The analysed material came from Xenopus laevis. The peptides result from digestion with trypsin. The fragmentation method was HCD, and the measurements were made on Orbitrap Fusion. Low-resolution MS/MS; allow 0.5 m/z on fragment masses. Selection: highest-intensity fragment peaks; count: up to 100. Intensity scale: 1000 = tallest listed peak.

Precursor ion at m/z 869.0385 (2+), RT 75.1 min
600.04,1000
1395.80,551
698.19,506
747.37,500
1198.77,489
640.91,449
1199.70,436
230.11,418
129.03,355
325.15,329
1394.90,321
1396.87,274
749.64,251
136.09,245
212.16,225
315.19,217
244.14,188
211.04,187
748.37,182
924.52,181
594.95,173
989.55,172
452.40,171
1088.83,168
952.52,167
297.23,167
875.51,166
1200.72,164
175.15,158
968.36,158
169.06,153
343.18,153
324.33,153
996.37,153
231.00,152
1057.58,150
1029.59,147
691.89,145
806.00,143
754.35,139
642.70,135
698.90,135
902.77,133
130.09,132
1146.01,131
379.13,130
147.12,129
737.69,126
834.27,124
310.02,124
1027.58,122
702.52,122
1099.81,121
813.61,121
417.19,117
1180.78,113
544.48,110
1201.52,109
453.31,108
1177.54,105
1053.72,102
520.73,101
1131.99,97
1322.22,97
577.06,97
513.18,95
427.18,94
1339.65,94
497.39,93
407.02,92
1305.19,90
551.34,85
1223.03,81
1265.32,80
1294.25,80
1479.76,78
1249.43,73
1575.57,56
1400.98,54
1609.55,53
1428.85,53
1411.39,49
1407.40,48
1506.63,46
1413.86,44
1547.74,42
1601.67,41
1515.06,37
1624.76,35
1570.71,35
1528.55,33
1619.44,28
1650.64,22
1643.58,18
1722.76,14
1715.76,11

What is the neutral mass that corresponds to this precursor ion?
1736.062 Da, where the mass equals 2 times (m/z − 1.00728).

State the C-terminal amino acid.
K, that is, lysine.

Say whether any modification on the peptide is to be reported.
No, there is none to report.

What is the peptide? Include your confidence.
AASIPVPLIKPVVFTGK
Assignment confidence: near certain

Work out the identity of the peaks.
129.03 → y1-H2O+
147.12 → y1+
212.16 → b3-H2O+
230.11 → b3+
315.19 → a4+
325.15 → b4-H2O+
343.18 → b4+
452.40 → y4+
544.48 → b11++
551.34 → y5+
600.04 → y11++
698.19 → y13++
747.37 → y7+
748.37 → y7+ M+1
749.64 → b8+
875.51 → y8+
1180.78 → y11-H2O+
1198.77 → y11+
1199.70 → y11+ M+1
1394.90 → y13+

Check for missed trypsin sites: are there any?
Zero.

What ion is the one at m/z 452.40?
At m/z 452.40 the ion is y4+, which denotes the last 4 residues (FTGK), charge 1+.

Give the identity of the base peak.
For m/z 600.04, the assignment is y11++: the last 11 residues (PLIKPVVFTGK), charge 2+.

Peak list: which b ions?
b3, b4, b8 and b11.